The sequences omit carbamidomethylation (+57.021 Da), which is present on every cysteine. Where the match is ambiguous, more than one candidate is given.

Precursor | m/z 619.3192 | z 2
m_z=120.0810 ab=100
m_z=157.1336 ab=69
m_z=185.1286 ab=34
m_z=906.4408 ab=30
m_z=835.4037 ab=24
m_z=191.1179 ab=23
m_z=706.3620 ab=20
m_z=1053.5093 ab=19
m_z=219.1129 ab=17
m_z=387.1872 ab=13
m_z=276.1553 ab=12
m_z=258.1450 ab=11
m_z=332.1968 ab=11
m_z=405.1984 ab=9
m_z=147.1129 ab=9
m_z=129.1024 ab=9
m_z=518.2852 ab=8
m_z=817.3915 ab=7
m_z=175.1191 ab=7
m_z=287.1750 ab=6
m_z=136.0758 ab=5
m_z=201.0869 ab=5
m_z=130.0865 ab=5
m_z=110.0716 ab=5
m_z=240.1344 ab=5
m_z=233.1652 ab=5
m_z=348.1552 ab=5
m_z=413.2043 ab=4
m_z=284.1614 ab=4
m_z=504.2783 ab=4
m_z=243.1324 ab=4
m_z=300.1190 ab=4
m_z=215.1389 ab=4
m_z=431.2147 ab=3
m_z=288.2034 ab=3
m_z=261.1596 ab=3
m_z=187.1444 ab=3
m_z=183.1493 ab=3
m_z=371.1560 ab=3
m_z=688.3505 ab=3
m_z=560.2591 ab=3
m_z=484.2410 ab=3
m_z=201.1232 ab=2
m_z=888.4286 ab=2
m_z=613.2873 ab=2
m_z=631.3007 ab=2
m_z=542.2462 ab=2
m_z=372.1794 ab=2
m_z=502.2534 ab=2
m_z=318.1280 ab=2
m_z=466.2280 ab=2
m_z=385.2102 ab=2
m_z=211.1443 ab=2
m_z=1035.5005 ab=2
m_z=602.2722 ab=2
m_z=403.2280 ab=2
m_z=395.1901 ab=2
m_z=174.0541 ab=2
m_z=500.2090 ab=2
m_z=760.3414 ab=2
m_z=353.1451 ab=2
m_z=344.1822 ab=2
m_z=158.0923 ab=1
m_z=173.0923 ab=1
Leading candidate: ALFAESTLEEK
Certainty: high, 99%
Intensity explained: 85% | Bond coverage: 8 of 10 | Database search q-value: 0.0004 | Source protein: Non-structural maintenance of chromosomes element 4 (LOC118278580, A0A2H1WAW9) | Location: 53-63 | Taxon: Spodoptera frugiperda
Annotated peaks:
147.11 y1
276.16 y2
405.20 y3
518.29 y4
706.36 y6
835.40 y7
906.44 y8
1053.51 y9
185.13 b2
332.20 b3
129.10 y1-H2O
130.09 y1-NH3
258.15 y2-H2O
387.19 y3-H2O
688.35 y6-H2O
817.39 y7-H2O
888.43 y8-H2O
1035.50 y9-H2O
157.13 a2
173.09 internal AE-CO
187.14 internal TL-CO
191.12 internal FA-CO
201.09 internal AE
215.14 internal TL
219.11 internal FA
233.17 internal LF-CO
243.13 internal LE
261.16 internal LF
300.12 internal EST-H2O
318.13 internal EST
344.18 internal TLE
348.16 internal FAE
372.18 internal LEE
431.21 internal ESTL
120.08 immonium F

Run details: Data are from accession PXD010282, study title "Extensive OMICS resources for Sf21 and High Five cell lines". Organisms in this study: Spodoptera frugiperda and Trichoplusia ni. Conditions of this sample: strain: Sf21; material: cells; extract: tryptic peptides, high pH reversed-phase prefractionated; method: MaxQuant Andromeda peak list, HCD FTMS. Protease used: trypsin. Peaks come from MaxQuant's processed lists, in which most multiply charged fragments are given as 1+.